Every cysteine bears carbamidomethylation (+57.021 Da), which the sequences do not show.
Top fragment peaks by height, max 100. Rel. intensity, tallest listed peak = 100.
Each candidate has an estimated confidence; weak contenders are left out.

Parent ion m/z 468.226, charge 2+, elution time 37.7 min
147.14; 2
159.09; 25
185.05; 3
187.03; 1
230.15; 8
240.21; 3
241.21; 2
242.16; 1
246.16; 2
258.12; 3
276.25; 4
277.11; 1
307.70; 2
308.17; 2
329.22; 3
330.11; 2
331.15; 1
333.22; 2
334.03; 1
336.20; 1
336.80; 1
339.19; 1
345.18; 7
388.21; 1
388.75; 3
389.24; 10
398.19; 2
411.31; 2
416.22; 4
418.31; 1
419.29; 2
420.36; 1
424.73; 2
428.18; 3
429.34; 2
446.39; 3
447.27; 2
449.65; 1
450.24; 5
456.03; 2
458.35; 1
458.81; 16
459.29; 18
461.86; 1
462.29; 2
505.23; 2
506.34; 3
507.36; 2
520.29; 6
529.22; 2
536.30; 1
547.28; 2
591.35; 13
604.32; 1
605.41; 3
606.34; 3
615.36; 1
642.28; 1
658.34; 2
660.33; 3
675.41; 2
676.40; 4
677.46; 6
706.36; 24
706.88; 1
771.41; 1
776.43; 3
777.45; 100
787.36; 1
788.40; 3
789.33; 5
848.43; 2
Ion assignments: 147.14 y1, 276.25 y2, 389.24 y3, 520.29 y4, 591.35 y5, 706.36 y6, 777.45 y7, 159.09 b2, 230.15 b3, 345.18 b4, 416.22 b5, 547.28 b6, 660.33 b7, 789.33 b8, 258.12 y2-18, 398.19 b5-18, 459.29 prec-18(2+)
ID: SAADAMLEK, high
Modified residues: none; Chemical formula: C38H66N10O15S; Theoretical neutral mass: 934.4430 Da; Share of listed intensity explained: 66%; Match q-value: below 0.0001; From protein: ENTH domain-containing protein (AB1Y20_006029, A0AB34J237); Position in protein: 443-451; Order not fixed by the main ion series: S1-A2

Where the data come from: The analysed material came from Prymnesium parvum. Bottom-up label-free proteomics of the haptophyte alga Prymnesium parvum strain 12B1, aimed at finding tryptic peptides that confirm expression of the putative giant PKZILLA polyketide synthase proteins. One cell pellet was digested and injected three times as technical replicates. Sample conditions: strain: 12B1; material: lyophilized cell pellet; extract: tryptic peptides (urea/SDS lysate). Proteins were digested with trypsin. Run on Orbitrap Fusion, fragmented with CID. Expect fragment mass errors of up to 0.5 m/z.